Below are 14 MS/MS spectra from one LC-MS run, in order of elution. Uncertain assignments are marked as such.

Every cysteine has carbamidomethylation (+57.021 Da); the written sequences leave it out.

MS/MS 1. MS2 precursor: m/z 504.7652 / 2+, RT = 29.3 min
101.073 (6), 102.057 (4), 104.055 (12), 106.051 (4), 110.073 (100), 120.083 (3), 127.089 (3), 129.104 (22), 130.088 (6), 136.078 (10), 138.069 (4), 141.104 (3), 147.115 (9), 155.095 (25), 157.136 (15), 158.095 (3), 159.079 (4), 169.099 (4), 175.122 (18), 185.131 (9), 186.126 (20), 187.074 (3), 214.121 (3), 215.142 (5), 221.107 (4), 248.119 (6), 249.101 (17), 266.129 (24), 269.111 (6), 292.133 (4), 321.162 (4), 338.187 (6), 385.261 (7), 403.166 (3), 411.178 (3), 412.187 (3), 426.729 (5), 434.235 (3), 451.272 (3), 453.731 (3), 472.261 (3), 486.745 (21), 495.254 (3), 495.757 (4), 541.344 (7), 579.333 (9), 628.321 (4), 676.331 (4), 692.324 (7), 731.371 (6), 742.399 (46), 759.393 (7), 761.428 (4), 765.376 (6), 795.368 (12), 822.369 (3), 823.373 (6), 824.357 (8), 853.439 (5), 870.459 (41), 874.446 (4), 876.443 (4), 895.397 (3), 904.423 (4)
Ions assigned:
175.122: y1 +R
338.187: y2 +Y
451.272: y3 +I
579.333: y4 +Q
742.399: y5 +Y
870.459: y6 +Q
266.129: b2 +HQ
158.095: y1-NH3
321.162: y2-NH3
853.439: y6-NH3
248.119: b2-H2O
249.101: b2-NH3
495.254: precursor-H2O(2+)
292.133: int QY
101.073: imm Q
110.073: imm H
136.078: imm Y
495.757: precursor-H2O(2+) M+1
Candidates, best first:
1. HQYQIYR with an M+1 precursor [almost certain]
Formula: C46H66N14O12; Order taken from the database: none

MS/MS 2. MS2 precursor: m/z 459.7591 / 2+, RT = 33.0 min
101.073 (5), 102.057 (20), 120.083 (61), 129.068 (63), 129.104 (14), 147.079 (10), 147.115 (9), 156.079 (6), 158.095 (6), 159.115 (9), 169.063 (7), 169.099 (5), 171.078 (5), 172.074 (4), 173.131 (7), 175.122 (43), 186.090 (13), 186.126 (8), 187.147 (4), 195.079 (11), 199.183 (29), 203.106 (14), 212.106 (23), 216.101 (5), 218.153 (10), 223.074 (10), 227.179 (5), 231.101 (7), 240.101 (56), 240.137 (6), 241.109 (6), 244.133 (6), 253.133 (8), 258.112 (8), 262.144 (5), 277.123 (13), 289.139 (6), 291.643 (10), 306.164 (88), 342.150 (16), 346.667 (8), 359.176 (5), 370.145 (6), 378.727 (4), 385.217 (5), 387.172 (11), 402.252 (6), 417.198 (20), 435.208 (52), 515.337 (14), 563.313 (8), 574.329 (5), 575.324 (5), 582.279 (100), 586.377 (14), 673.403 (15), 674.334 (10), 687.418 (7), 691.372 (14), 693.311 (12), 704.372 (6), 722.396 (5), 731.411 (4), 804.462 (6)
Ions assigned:
175.122: y1 +R
402.252: y3 +NI
515.337: y4 +I
586.377: y5 +A
673.403: y6 +S
158.095: y1-NH3
378.727: y7-H2O(2+)
Candidates, best first:
1. GSTSAINIR [highly likely]
Formula: C37H67N13O14; Order taken from the database: G1-T3, N7-I8

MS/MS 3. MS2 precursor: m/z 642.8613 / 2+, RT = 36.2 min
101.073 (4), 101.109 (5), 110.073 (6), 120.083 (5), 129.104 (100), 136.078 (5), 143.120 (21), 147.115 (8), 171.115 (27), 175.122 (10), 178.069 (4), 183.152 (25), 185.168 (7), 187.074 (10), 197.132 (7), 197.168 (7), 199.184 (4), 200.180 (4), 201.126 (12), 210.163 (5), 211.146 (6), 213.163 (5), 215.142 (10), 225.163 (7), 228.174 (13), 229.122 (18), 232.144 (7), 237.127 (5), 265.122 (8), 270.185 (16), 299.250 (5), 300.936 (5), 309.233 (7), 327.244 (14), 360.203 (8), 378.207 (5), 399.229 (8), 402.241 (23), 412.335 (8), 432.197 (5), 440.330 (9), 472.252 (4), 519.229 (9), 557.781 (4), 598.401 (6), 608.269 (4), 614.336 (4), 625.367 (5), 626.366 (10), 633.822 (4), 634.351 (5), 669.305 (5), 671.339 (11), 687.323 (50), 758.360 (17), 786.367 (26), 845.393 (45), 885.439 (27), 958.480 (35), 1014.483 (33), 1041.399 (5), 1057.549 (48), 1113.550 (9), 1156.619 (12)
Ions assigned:
147.115: y1 +K
432.197: y4 +GD[Dehydrated]M
519.229: y5 +S
687.323: y7 +PA
758.360: y8 +A
845.393: y9 +S
958.480: y10 +I
1057.549: y11 +V
1156.619: y12 +V
228.174: b2 +KV
327.244: b3 +V
440.330: b4 +I
598.401: b6 +SA
129.104: y1-H2O
210.163: b2-H2O
211.146: b2-NH3
309.233: b3-H2O
101.109: a1
200.180: a2
299.250: a3
412.335: a4
634.351: precursor-NH3(2+)
Candidates, best first:
1. KVVISAPASGD[Dehydrated]MK [more likely than not]
2. KVVISAPAS[Dehydrated]GDMK [less likely]
Localization is not certain.

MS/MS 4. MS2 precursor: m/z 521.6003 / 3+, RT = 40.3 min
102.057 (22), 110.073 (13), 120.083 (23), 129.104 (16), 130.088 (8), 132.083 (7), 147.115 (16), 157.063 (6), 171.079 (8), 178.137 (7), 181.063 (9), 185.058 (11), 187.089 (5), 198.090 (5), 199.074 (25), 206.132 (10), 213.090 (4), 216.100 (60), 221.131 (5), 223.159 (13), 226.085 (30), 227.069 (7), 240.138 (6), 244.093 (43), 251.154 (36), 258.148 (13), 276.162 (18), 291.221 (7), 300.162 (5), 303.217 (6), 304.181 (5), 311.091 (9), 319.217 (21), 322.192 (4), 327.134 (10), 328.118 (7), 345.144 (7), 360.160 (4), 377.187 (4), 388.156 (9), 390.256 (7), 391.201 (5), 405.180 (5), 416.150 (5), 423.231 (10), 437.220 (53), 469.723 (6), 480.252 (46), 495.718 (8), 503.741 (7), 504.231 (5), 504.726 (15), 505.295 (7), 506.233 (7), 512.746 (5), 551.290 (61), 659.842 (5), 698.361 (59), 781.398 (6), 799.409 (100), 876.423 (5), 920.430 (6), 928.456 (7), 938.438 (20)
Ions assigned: none
Candidates, best first: unknown

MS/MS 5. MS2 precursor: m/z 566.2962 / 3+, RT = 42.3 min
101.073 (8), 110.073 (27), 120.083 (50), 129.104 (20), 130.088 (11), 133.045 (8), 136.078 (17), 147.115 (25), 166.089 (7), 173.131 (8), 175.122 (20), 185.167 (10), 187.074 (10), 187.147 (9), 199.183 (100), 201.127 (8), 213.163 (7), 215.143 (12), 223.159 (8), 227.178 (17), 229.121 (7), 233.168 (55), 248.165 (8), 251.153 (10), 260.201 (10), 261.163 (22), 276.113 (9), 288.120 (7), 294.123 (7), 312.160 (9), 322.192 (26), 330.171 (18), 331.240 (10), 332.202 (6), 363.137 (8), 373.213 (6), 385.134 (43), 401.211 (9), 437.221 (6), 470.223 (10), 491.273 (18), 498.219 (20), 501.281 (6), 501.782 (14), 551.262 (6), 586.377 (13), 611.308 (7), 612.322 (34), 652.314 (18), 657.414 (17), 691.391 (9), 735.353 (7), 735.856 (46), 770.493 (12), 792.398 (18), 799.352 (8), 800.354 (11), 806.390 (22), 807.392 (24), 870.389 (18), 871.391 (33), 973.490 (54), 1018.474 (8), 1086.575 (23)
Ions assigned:
147.115: y1 +K
260.201: y2 +I
331.240: y3 +A
491.273: y4 +C
691.391: y6 +SI
973.490: y10
1086.575: y11 +I
612.322: y12(2+) +H
735.856: y14(2+) +SC
792.398: y15(2+) +I
227.178: b2 +II
611.308: b5 +SCH
129.104: y1-H2O
130.088: y1-NH3
199.183: a2
385.134: int SCH
498.219: int ISCH
110.073: imm H
133.045: imm C(cam)
Candidates, best first:
1. IISCHIGN[Ammonia-loss]GASICAIK [more likely than not]

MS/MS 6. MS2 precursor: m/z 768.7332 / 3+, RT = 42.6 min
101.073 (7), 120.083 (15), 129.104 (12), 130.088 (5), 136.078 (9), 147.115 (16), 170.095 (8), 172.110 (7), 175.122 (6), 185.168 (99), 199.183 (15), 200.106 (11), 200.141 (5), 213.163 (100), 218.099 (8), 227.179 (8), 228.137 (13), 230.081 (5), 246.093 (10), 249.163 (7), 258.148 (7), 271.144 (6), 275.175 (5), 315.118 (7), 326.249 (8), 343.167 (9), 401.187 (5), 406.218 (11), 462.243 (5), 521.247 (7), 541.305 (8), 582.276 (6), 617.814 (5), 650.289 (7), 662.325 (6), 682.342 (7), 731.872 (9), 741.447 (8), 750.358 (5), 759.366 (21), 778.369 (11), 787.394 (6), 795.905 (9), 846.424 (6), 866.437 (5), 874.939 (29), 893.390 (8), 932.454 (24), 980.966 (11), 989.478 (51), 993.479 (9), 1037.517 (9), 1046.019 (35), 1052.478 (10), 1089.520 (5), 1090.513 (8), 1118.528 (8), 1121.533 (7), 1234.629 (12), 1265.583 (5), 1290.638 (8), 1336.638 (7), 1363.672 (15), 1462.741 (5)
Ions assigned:
147.115: y1 +K
275.175: y2 +Q
406.218: y3 +M
521.247: y4 +D
650.289: y5 +E
993.479: y8 +NTK
1121.533: y9 +Q
1234.629: y10 +L
617.814: y10(2+)
1363.672: y11 +E
682.342: y11(2+)
1462.741: y12 +V
731.872: y12(2+)
795.905: y13(2+) +Q
846.424: y14(2+) +T
874.939: y15(2+) +G
932.454: y16(2+) +D
989.478: y17(2+) +N
1046.019: y18(2+) +L
213.163: b2 +VL
326.249: b3 +L
129.104: y1-H2O
130.088: y1-NH3
258.148: y2-NH3
787.394: y13-NH3(2+)
980.966: y17-NH3(2+)
1037.517: y18-NH3(2+)
185.168: a2
199.183: int LL-CO
200.141: int LN-CO
227.179: int LL
228.137: int LN
230.081: int ND
343.167: int LND
101.073: imm Q
Candidates, best first:
1. VLLNDGTQVELQNTKEDMQK with an M+1 precursor [almost certain]
Formula: C96H163N27O36S; Order taken from the database: V1-L2, N13-K15

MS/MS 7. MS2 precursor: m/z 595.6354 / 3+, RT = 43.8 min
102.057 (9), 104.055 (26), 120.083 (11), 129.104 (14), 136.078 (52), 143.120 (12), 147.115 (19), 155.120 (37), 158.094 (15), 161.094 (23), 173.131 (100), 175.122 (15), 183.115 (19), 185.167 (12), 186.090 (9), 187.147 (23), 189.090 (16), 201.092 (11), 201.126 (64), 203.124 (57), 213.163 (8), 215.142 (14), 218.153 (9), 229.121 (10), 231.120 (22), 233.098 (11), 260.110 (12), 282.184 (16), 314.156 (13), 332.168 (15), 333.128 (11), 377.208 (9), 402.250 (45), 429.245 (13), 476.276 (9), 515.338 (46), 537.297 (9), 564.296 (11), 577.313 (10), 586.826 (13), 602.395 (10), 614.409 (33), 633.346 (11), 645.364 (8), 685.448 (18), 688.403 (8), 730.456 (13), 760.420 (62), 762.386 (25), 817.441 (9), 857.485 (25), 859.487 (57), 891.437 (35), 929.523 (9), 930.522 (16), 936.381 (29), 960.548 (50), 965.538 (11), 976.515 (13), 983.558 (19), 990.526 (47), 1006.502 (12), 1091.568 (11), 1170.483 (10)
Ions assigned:
175.122: y1 +R
402.250: y4 +GLG
515.338: y5 +I
614.409: y6 +V
685.448: y7 +A
936.381: b7
1170.483: b9 +YA
158.094: y1-NH3
537.297: y10-H2O(2+)
102.057: imm E
136.078: imm Y
Candidates, best first:
1. YREEDENYAVIGLGR with an M+1 precursor [almost certain]
Formula: C77H118N22O27; Order taken from the database: Y1-N7, G12-G14

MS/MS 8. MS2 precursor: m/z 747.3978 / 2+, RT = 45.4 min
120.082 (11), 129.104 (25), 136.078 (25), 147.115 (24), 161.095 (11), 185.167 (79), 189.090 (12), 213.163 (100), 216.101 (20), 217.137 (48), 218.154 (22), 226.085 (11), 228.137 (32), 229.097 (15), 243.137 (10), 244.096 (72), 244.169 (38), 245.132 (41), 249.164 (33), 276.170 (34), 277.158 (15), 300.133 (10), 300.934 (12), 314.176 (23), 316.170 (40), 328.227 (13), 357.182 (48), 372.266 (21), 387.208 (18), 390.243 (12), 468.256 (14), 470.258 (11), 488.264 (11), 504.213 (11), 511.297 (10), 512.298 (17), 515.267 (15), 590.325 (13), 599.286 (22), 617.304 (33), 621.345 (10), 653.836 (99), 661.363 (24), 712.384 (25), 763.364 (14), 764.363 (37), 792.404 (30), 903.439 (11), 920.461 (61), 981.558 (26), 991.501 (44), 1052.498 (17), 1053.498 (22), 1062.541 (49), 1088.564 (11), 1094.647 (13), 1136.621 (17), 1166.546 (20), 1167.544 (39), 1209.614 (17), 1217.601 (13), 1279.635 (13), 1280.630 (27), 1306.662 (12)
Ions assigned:
147.115: y1 +K
244.169: y2 +P
372.266: y3 +K
244.096: b2 +NE
357.182: b3 +I
129.104: y1-H2O
226.085: b2-H2O
216.101: a2
Candidates, best first:
1. NEILQ[Deamidated]M[Oxidation]MMIKPK with an M+1 precursor [about even]

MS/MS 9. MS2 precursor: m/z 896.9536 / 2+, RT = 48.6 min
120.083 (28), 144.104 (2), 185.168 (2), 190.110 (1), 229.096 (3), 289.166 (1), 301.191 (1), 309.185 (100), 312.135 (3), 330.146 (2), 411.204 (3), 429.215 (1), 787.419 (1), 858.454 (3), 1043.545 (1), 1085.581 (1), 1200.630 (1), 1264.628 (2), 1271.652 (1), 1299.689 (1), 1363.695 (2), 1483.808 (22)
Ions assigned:
1264.628: y11
1363.695: y12 +V
229.096: b2 +NN
330.146: b3 +T
429.215: b4 +V
1200.630: y11-CH4SO
312.135: b3-H2O
411.204: b4-H2O
120.083: imm F
Candidates, best first:
1. NNTVVSTVM[Oxidation]SNLGFHR with an M+1 precursor [highly likely]
Formula: C75H122N24O25S; Order taken from the database: S6-R16

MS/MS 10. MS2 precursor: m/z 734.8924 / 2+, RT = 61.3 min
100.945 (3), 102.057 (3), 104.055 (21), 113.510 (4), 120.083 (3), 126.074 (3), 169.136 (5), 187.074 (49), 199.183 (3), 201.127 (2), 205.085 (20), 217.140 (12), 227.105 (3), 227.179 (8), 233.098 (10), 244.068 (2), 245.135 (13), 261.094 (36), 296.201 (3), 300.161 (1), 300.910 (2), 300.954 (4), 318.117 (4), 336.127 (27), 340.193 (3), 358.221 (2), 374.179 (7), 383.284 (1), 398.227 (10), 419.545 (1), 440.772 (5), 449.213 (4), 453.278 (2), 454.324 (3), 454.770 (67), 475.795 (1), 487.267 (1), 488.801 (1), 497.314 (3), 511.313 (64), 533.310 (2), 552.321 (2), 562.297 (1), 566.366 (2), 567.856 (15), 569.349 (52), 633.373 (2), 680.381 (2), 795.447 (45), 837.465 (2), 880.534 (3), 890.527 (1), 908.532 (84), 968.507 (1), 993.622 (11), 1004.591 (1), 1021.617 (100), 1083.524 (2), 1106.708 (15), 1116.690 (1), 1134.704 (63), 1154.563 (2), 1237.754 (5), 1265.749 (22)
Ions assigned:
552.321: y4
1083.524: y9
1154.563: y10 +A
201.127: b2 +VT
633.373: y5-H2O
296.201: b3-H2O
104.055: imm M
Candidates, best first:
1. VTLADMADVLTYR with an M+1 precursor [less likely]

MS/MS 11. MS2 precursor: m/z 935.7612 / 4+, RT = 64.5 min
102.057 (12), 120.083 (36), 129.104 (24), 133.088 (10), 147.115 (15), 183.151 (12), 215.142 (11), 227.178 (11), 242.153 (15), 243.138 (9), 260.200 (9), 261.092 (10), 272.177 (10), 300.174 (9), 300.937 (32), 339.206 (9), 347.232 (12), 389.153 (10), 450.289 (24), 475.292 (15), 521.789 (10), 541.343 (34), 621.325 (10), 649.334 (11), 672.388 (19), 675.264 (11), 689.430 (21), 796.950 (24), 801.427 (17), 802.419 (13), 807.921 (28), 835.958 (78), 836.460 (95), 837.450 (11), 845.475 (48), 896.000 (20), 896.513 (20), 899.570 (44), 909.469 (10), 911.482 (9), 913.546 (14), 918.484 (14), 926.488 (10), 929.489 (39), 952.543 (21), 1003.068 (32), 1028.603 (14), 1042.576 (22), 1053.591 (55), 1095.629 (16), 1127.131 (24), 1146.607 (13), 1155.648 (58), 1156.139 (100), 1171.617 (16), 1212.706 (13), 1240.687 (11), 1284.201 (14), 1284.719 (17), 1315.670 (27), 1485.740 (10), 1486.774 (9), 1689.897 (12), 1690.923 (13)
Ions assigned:
147.115: y1 +K
260.200: y2 +I
347.232: y3 +S
475.292: y4 +Q
689.430: y6 +TI
899.570: y8 +PI
450.289: y8(2+)
1028.603: y9 +E
796.950: y15(2+)
845.475: y16(2+) +P
896.000: y17(2+) +T
952.543: y18(2+) +L
1003.068: y19(2+) +T
1053.591: y20(2+) +T
1127.131: y21(2+) +F
1155.648: y22(2+) +G
1240.687: y24(2+) +GL
1284.201: y25(2+) +S
541.343: b5
672.388: b6 +M
801.427: b7 +E
929.489: b8 +Q
1042.576: b9 +L
521.789: b9(2+)
1171.617: b10 +E
1315.670: b12 +SG
129.104: y1-H2O
836.460: y16-H2O(2+)
339.206: b3-H2O
911.482: b8-H2O
621.325: b11-NH3(2+)
649.334: b12-H2O(2+)
807.921: b15-H2O(2+)
909.469: b17-NH3(2+)
215.142: int TL
242.153: int QL
243.138: int LE
261.092: int ME
389.153: int MEQ
102.057: imm E
120.083: imm F
Candidates, best first:
1. KLDAIMEQLESGLGFTTLTPHGGALEEPITIQSIK with an M+2 precursor [almost certain]
Formula: C166H273N41O54S; Order taken from the database: K1-I5, H21-E26, P28-I29, T30-I31

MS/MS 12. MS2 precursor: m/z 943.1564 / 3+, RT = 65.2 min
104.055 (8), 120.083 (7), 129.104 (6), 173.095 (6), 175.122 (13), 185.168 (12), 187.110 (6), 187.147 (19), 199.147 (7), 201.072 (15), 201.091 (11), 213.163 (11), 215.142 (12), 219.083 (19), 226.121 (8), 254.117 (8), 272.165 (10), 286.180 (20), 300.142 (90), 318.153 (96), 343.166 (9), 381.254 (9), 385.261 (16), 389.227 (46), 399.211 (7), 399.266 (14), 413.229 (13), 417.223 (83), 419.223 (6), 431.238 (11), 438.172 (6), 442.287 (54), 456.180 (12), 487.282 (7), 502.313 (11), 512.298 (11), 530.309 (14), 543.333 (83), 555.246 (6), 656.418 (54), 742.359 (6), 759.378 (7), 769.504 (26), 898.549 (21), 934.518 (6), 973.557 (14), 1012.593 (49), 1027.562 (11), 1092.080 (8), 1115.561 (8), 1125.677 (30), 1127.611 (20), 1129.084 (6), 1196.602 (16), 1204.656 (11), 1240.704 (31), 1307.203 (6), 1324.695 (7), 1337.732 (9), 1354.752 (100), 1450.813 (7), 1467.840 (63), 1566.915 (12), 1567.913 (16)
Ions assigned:
175.122: y1 +R
1196.602: y10
1324.695: y11 +K
1027.562: y18(2+)
1092.080: y19(2+) +E
1127.611: y20(2+) +A
201.091: b2 +EA
254.117: b3-H2O
456.180: b5-H2O
555.246: b6-H2O
173.095: a2
104.055: imm M
120.083: imm F
Candidates, best first:
1. EAASDVAEGADFLIIKPAM[Oxidation]AYMDIIR with an M+1 precursor [less likely]
2. EAASDVAEGADFLIIKPAMAYM[Oxidation]DIIR with an M+1 precursor [less likely]
Localization is not certain.

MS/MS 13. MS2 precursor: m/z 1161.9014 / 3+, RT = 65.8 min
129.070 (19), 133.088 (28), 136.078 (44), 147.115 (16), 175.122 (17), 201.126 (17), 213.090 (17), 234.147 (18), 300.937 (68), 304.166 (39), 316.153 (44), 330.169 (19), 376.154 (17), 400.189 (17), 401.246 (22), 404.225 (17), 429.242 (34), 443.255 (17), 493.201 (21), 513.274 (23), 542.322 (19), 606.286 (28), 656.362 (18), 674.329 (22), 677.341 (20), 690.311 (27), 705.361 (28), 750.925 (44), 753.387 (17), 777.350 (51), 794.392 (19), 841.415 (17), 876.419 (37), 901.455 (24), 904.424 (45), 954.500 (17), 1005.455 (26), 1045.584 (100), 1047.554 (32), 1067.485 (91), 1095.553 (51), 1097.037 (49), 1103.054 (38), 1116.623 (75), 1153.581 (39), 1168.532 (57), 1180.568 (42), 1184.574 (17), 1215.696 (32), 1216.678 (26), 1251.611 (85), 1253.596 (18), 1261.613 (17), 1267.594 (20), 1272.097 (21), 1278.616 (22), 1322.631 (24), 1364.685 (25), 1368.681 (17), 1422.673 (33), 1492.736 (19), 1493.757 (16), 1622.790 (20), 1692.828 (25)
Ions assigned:
175.122: y1 +R
304.166: y2 +E
690.311: y6
777.350: y7 +S
876.419: y8 +V
1005.455: y9 +E
1168.532: y10 +Y
1267.594: y11 +V
1272.097: y22(2+)
1322.631: y23(2+) +T
1422.673: y25(2+) +SL
1492.736: y27-H2O(2+)
213.090: b2-H2O
376.154: b3-H2O
1692.828: b16-H2O
316.153: int EVS
136.078: imm Y
Candidates, best first:
1. ETYSSASLTGVELEKDWGN[Deamidated]FVYEVSGVDDER with an M+1 precursor [highly likely]
Formula: C152H224N36O58; Order taken from the database: E1-A6, S7-L8, G10-F20, G26-D29

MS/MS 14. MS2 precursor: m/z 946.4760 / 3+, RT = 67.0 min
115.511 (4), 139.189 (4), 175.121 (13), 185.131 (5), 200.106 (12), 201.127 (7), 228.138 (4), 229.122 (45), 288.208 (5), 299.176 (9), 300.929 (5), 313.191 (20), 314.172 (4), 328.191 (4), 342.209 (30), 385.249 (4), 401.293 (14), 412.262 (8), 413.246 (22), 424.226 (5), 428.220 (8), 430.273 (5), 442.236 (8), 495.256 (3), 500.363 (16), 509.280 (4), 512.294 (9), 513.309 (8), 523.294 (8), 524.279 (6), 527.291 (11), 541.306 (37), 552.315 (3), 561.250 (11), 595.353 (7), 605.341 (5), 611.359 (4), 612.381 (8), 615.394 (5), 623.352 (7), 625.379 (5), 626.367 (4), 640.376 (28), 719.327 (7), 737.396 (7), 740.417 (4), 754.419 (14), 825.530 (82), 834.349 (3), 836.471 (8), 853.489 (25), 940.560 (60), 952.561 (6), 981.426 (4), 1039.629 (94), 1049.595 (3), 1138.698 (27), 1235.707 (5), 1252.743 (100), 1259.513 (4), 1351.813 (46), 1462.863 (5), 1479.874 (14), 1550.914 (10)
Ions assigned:
175.121: y1 +R
561.250: y4 +PCE
719.327: y6 +GT
834.349: y7 +D
981.426: y8 +F
1259.513: y10 +DY
201.127: b2 +IS
Candidates, best first:
1. ISVPIN[Deamidated]QVEEVIVGVDYFDGTPCER with an M+1 precursor [less likely]
2. ISVPINQ[Deamidated]VEEVIVGVDYFDGTPCER with an M+1 precursor [less likely]

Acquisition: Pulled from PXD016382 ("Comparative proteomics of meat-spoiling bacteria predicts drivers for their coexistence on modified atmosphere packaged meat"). Sample details: material: bacterial cells; medium: meat simulation medium; time: exponential growth phase. Protease used: trypsin. Instrument: Q Exactive HF-X; fragmentation: HCD.